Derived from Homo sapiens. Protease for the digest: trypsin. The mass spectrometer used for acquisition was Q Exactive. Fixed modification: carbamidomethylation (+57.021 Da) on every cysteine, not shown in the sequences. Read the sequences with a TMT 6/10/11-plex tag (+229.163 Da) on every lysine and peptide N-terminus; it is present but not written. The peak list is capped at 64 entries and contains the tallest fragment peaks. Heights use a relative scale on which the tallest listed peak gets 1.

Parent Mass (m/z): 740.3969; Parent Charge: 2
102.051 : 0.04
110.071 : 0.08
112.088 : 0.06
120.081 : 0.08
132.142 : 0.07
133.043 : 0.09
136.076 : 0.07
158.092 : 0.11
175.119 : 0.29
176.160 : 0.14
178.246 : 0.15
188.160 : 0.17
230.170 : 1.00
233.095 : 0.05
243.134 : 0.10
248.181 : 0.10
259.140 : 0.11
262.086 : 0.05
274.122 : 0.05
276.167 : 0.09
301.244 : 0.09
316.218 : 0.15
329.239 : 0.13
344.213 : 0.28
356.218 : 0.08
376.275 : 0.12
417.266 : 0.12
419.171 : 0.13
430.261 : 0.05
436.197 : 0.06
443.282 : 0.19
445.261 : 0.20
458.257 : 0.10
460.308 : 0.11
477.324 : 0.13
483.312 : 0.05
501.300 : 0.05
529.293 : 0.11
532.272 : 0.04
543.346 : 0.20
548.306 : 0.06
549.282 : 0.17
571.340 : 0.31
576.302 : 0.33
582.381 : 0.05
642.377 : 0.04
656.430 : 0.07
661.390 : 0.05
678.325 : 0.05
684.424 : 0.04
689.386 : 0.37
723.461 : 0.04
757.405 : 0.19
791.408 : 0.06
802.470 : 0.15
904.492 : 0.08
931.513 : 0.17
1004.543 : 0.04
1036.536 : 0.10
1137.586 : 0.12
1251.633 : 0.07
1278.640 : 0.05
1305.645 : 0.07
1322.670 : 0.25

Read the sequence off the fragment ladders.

Neutral precursor mass: 1478.779 Da, from m/z 740.3969 at charge 2+.

Reading the y ions from the C-terminus, with water plus a proton (19.018) as the start:
y1 175.119: +156.101 = R
y2 276.167: +101.048 = T
y3 436.197: +160.030 = C(+57.02)
y4 549.282: +113.085 = L/I
y5 678.325: +129.043 = E
y6 791.408: +113.083 = L/I
y7 904.492: +113.084 = L/I
Beyond the last y ion, up to the whole peptide (MH+): 575.29 = an unassigned stretch

Here is the b series, read from the N-terminus and starting from a proton (1.007):
b1 344.213: +343.206 = N with the terminal +229.16
b2 445.261: +101.048 = T
b3 576.302: +131.041 = M
b4 689.386: +113.084 = L/I
b5 802.470: +113.084 = L/I
b6 931.513: +129.043 = E

Answer: the peptide is NTMILEICTR, with calculated mass 1478.779 Da. Note that the steps do not separate L from I.

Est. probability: 0.99
Labelled peaks: 112.088 [imm. R-17] | 133.043 [imm. C(cam)] | 158.092 [y1-17] | 175.119 [y1] | 230.170 [intact tag] | 259.140 [y2-17] | 276.167 [y2] | 316.218 [a1] | 344.213 [b1] | 356.218 [int ILE] | 417.266 [a2] | 419.171 [y3-17] | 436.197 [y3] | 445.261 [b2] | 548.306 [a3] | 549.282 [y4] | 576.302 [b3] | 661.390 [a4] | 678.325 [y5] | 689.386 [b4] | 791.408 [y6] | 802.470 [b5] | 904.492 [y7] | 931.513 [b6]